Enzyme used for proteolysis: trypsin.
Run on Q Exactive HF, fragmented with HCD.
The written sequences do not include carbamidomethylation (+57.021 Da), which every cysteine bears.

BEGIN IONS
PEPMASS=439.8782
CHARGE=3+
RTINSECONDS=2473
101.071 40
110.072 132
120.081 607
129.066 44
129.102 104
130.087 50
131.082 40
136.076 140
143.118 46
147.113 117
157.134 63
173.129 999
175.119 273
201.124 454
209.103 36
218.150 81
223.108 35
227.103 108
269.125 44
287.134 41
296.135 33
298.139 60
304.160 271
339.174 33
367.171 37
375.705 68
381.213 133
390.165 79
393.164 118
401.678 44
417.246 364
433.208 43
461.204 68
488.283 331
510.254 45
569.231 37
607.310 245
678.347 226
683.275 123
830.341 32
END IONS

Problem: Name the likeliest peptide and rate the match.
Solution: ASAHSDNFAIER (0.99)

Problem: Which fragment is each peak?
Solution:
- 110.072: immonium H
- 120.081: immonium F
- 131.082: a2
- 175.119: y1
- 287.134: y2-NH3
- 296.135: int. SAH
- 304.160: y2
- 367.171: b4
- 417.246: y3
- 488.283: y4
- 569.231: b6
- 683.275: b7
- 830.341: b8

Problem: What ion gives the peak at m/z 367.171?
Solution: It is b4 at m/z 367.171: the first 4 residues (ASAH), charge 1+.

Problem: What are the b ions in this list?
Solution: b4, b6, b7 and b8.

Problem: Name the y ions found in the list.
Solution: y1, y2, y3 and y4.

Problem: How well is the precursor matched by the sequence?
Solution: The calculated m/z is 439.8776, so the error is +1.4 ppm.